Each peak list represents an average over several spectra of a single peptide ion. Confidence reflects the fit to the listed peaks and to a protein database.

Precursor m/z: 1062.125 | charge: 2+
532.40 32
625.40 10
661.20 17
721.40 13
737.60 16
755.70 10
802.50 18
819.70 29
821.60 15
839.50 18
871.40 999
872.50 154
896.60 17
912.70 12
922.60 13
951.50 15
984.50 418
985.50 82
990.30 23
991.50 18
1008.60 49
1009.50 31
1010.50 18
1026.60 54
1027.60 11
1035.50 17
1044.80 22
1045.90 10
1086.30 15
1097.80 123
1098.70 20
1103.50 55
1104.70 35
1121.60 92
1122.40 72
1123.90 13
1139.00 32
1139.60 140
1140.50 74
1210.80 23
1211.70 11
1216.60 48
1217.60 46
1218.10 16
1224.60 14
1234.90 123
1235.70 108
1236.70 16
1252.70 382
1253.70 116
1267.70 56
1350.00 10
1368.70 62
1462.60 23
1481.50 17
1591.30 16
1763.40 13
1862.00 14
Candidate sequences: {"STLLNLITGLLIPIEGNVSR": "confident, 99%"}
Modifications: none
Share of listed intensity explained: 79%
Stretches of unproven order: S1-I7, P13-E15, G16-R20
Peaks accounted for:
532.40,y5
871.40,y8
984.50,y9
1097.80,y10
1210.80,y11
1267.70,y12
1368.70,y13
1026.60,b10
1139.60,b11
1252.70,b12
1008.60,b10-H2O
1121.60,b11-H2O
1234.90,b12-H2O
872.50,y8 isotope
985.50,y9 isotope
1027.60,b10 isotope
1098.70,y10 isotope
1122.40,b11-H2O isotope
1140.50,b11 isotope
1211.70,y11 isotope
1253.70,b12 isotope

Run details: Sample source (organism): Schizosaccharomyces pombe. Fragmentation technique: CID. Fragment tolerance: 0.5 m/z.